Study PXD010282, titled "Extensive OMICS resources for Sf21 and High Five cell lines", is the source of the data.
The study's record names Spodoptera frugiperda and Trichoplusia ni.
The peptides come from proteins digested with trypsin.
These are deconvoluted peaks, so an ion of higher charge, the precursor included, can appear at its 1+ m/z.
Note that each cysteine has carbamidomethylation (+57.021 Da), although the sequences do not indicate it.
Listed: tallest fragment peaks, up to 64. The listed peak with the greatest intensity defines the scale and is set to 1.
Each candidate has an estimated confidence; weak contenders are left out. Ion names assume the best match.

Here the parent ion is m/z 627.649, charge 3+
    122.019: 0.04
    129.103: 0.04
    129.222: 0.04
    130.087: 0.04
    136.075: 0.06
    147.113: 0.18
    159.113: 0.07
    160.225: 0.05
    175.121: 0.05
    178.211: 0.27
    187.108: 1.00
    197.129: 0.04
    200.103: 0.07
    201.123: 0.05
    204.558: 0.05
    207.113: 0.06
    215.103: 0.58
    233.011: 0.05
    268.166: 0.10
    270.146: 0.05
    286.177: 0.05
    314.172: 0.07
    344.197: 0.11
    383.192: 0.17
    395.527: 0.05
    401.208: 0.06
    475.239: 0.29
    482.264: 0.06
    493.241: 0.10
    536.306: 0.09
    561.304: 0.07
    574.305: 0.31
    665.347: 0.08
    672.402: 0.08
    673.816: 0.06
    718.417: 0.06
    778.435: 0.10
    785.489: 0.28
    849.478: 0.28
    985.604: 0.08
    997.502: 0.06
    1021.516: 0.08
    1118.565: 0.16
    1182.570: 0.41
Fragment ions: y1+ +K 147.113; y4+ +EFL 536.306; y5+ +E 665.347; y6+ +L 778.435; y7+ +A 849.478; y10+ +GEM[+15.9949] 1182.570; b2+ +DV 215.103; b3+ +V 314.172; b4+ +S 401.208; y1-H2O+ 129.103; y1-NH3+ 130.087; b4-H2O+ 383.192; b5-H2O+ 482.264; a2+ 187.108; a3+ 286.177; internal AQ 200.103
Ranked matches:
1. DVVSVAQGEM[+15.9949]ALEEFLK | confident
Mods: oxidation on M10
Chemical formula: C82H133N19O29S
Bond coverage: 9 of 16
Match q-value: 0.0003
Neutral mass: 1879.925 Da